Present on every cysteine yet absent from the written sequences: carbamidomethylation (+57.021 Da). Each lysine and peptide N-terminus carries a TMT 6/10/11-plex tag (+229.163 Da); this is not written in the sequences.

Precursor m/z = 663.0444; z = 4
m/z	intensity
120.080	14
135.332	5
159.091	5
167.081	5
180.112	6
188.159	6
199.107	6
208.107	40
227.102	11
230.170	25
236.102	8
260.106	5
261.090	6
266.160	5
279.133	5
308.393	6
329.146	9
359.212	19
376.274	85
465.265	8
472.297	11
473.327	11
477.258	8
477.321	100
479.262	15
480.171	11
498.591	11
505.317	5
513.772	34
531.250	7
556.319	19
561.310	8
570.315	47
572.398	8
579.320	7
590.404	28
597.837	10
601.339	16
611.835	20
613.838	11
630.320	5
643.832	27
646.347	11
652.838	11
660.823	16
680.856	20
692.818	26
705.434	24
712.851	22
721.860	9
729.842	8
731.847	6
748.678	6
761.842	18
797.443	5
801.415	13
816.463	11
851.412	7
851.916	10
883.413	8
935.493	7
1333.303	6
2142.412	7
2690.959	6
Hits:
* ELEAERS[+79.9663]LM[+15.9949]S[+79.9663]S[+79.9663]PEDLTK (0.99)
Chemical formula: C96[13C]8H178N23[15N]2O46P3S
Calculated mass: 2648.1500 Da
Precursor mass error: -0.6 ppm
Intensity explained: 53%
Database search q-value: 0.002
Taxon: Homo sapiens
Order taken from the database: A4-E5, S7-M9, S10-E13
Identified fragments:
  477.321 y2
  376.274 y1
  570.315 b8-98^2+
  513.772 b7-98^2+
  590.404 y3
  643.832 b9-98^2+
  692.818 b9^2+
  230.170 intact tag
  705.434 y4
  359.212 b1
  601.339 b3
  479.262 b6^2+
  801.415 b5
  816.463 y5-18
  227.102 int PE
  472.297 b2
  572.398 y3-18
  199.107 int PE-28

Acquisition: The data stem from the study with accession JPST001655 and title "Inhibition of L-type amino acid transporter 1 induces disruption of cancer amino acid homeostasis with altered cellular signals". Taxon: Homo sapiens. Sample conditions: material: biliary tract cancer cells; strain: KKU-100; time: 30 min; extract: Fe(III)-IMAC phosphopeptide enrichment. Enzyme: trypsin. The data come from Q Exactive.